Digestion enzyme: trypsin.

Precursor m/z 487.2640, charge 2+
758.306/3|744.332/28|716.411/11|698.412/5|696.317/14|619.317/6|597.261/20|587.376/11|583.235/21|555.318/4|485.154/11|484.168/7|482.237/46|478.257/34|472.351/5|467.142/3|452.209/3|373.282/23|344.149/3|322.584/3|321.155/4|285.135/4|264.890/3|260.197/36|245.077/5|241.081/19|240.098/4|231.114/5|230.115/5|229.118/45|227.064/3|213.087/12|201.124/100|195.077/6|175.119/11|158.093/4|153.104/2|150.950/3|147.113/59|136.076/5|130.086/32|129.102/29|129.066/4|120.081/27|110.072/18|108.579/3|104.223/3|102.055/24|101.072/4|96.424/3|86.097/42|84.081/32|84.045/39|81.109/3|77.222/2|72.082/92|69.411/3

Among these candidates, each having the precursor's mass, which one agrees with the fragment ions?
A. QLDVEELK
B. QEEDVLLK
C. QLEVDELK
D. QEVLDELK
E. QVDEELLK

Which one? B, QEEDVLLK.

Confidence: confident
Marked peaks: 147.113 y1, 260.197 y2, 373.282 y3, 472.351 y4, 587.376 y5, 129.102 y1-H2O, 130.086 y1-NH3, 698.412 y6-H2O, 240.098 b2-H2O, 241.081 b2-NH3, 484.168 b4-H2O, 485.154 b4-NH3, 583.235 b5-H2O, 696.317 b6-H2O, 101.072 a1, 230.115 a2, 478.257 precursor-H2O^2, 227.064 internal-ED-H2O, 245.077 internal-ED, 344.149 internal-EDV, 72.082 immonium V, 84.045 immonium E-H2O, 84.081 immonium K-NH3, 86.097 immonium L/I, 102.055 immonium E